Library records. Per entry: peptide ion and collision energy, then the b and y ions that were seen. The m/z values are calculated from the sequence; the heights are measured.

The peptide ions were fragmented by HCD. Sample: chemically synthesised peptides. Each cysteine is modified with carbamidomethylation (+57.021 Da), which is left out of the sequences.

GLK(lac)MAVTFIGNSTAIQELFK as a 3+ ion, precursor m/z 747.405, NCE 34
  147.1128	0.30 y1
  171.1128	0.24 b2
  294.1812	0.33 y2
  371.2289	1.00 b3
  387.2149	0.04 b7++
  407.2653	0.18 y3
  502.2694	0.19 b4
  536.3079	0.27 y4
  573.3065	0.37 b5
  664.3665	0.50 y5
  672.3749	0.23 b6
  732.3818	0.09 b14++
  773.4226	0.23 b7
  777.4505	0.58 y6
  848.4876	0.54 y7
  920.4910	0.12 b8
  949.5353	0.43 y8
  1036.5674	0.25 y9
  1150.6102	0.26 y10
  1207.6317	0.71 y11
  1320.7158	0.12 y12

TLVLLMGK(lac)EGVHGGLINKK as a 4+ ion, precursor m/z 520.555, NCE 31
  147.1128	0.33 y1
  215.1390	0.51 b2
  275.2078	0.07 y2
  314.2074	0.37 b3
  365.2345	0.01 y7++
  389.2507	0.11 y3
  427.2915	0.22 b4
  433.7640	0.15 y8++
  451.2613	0.04 y12+++
  483.2982	0.05 y9++
  502.3347	1.00 y4
  511.8089	0.34 y10++
  513.9485	0.08 y14+++
  540.3755	0.08 b5
  551.6432	0.06 y15+++
  576.3302	0.15 y11++
  602.3378	0.17 b17+++
  615.4188	0.01 y5
  622.3608	0.01 y17+++
  671.4160	0.04 b6
  672.4403	0.01 y6
  676.3882	0.10 y12++
  704.3868	0.05 b13++
  704.8990	0.60 y13++
  728.4375	0.01 b7
  729.4617	0.15 y7
  770.4193	0.40 y14++
  826.9612	0.19 y15++
  866.5207	0.05 y8
  883.5033	0.04 y16++
  928.5536	0.01 b8
  965.5891	0.02 y9
  1022.6105	0.01 y10
  1408.7906	0.01 y13

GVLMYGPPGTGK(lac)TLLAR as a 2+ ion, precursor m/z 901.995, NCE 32
  157.0972	0.18 b2
  175.1190	0.24 y1
  246.1561	0.10 y2
  270.1812	0.50 b3
  359.2401	0.04 y3
  401.2217	0.21 b4
  472.3242	0.02 y4
  543.3193	0.25 y10++
  564.2850	0.04 b5
  573.3719	0.05 y5
  591.8457	1.00 y11++
  620.3564	0.09 y12++
  621.3065	0.04 b6
  701.8881	0.04 y13++
  722.8788	0.01 b14++
  767.4083	0.01 y14++
  773.4880	0.02 y6
  815.4120	0.01 b8
  830.5094	0.15 y7
  873.4846	0.01 y16++
  931.5571	0.01 y8
  988.5786	0.07 y9
  1085.6313	0.35 y10
  1182.6841	0.55 y11
  1230.6188	0.01 b12
  1239.7056	0.66 y12
  1402.7689	0.21 y13
  1444.7505	0.01 b14
  1533.8093	0.07 y14
  1646.8934	0.01 y15

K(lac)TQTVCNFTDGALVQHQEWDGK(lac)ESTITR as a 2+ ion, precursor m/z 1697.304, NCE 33
  175.1190	0.14 y1
  302.1711	0.16 b2
  577.3304	0.27 y5
  706.3730	0.13 y6
  963.5106	1.00 y8
  1078.5375	0.16 y9
  1245.5984	0.10 y21++
  1264.6168	0.15 y10
  1393.6594	0.19 y11
  1521.7180	0.11 y12
  1786.8354	0.11 y14

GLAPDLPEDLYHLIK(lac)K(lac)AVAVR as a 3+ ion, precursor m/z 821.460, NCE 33
  171.1128	0.75 b2
  175.1190	1.00 y1
  242.1499	0.18 b3
  274.1874	0.04 y2
  339.2027	0.07 b4
  345.2245	0.16 y3
  444.2929	0.07 y4
  454.2296	0.07 b5
  515.3300	0.07 y5
  567.3137	0.05 b6
  639.8983	0.06 y10++
  715.4461	0.08 y6
  915.5622	0.28 y7
  948.5331	0.26 y15++
  1028.6462	0.21 y8
  1141.7303	0.21 y9
  1278.7892	0.22 y10
  1441.8525	0.12 y11

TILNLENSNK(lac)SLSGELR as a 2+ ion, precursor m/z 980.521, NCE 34
  175.1190	0.43 y1
  215.1390	0.96 b2
  288.2030	0.50 y2
  328.2231	0.22 b3
  417.2456	0.08 y3
  442.2660	0.24 b4
  474.2671	0.34 y4
  555.3501	0.19 b5
  561.2991	0.67 y5
  674.3832	0.29 y6
  684.3926	0.03 b6
  761.4152	0.77 y7
  873.4550	0.17 y15++
  961.5313	0.33 y8
  1075.5742	0.40 y9
  1162.6062	0.60 y10
  1276.6492	0.97 y11
  1405.6918	1.00 y12
  1518.7759	0.36 y13
  1632.8187	0.31 y14
  1745.9028	0.14 y15

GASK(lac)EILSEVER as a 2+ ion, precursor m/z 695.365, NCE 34
  129.0659	0.08 b2
  175.1190	0.34 y1
  216.0979	0.04 b3
  304.1616	0.10 y2
  403.2299	0.13 y3
  416.2140	0.02 b4
  532.2725	0.11 y4
  545.2566	0.07 b5
  587.8193	0.03 y9++
  619.3046	0.65 y5
  658.3406	0.04 b6
  732.3887	0.79 y6
  845.4727	0.83 y7
  974.5153	1.00 y8
  1174.6313	0.09 y9
  1261.6635	0.07 y10

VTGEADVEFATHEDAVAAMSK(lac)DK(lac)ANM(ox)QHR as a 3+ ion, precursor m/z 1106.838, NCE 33
  175.1190	1.00 y1
  201.1234	0.66 b2
  258.1448	0.21 b3
  312.1779	0.56 y2
  387.1874	0.46 b4
  440.2365	0.32 y3
  458.2245	0.13 b5
  486.7376	0.23 y7++
  573.2515	0.49 b6
  587.2719	0.28 y4
  672.3199	0.19 b7
  687.8251	0.20 y10++
  701.3148	0.46 y5
  751.3257	0.17 b14++
  753.3454	0.29 y11++
  772.3519	0.77 y6
  786.8442	0.25 b15++
  824.3825	0.14 y13++
  972.4680	0.75 y7
  1087.4949	0.77 y8
  1099.9995	0.43 y18++
  1150.5233	0.21 y19++
  1186.0419	0.30 y20++
  1259.5760	0.46 y21++
  1287.6110	0.34 y9
  1324.0974	0.33 y22++
  1374.6431	0.89 y10
  1431.1450	0.18 y24++
  1466.6637	0.17 y25++
  1501.6442	0.14 b14
  1505.6835	0.47 y11
  1559.6957	0.32 y27++
  1572.6813	0.16 b15
  1572.6979	0.16 b28++
  1576.7206	0.28 y12
  1647.7577	0.48 y13
  1671.7496	0.15 b16

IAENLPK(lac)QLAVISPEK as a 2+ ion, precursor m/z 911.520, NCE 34
  147.1128	0.17 y1
  185.1284	0.30 b2
  276.1554	0.04 y2
  314.1711	0.13 b3
  373.2082	0.46 y3
  428.2140	0.38 b4
  460.2402	0.35 y4
  541.2980	0.15 b5
  573.3243	0.18 y5
  641.3743	0.19 y11++
  672.3926	0.14 y6
  697.9163	0.02 y12++
  743.4298	0.18 y7
  854.9776	0.04 y15++
  856.5139	0.16 y8
  966.5255	0.02 b8
  984.5724	0.13 y9
  1184.6885	0.08 y10
  1281.7413	1.00 y11
  1394.8253	0.06 y12
  1508.8683	0.03 y13

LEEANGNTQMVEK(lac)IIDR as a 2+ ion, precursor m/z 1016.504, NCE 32
  175.1190	0.96 y1
  243.1339	1.00 b2
  290.1459	0.39 y2
  372.1765	0.57 b3
  403.2299	0.41 y3
  443.2137	0.37 b4
  516.3140	0.62 y4
  557.2566	0.09 b5
  716.4301	0.23 y5
  738.3798	0.02 y12++
  815.3931	0.27 b14++
  845.4727	0.73 y6
  944.5411	0.87 y7
  957.4272	0.02 b9
  1075.5817	0.45 y8
  1203.6401	0.15 y9
  1304.6879	0.20 y10
  1418.7308	0.02 y11
  1475.7522	0.02 y12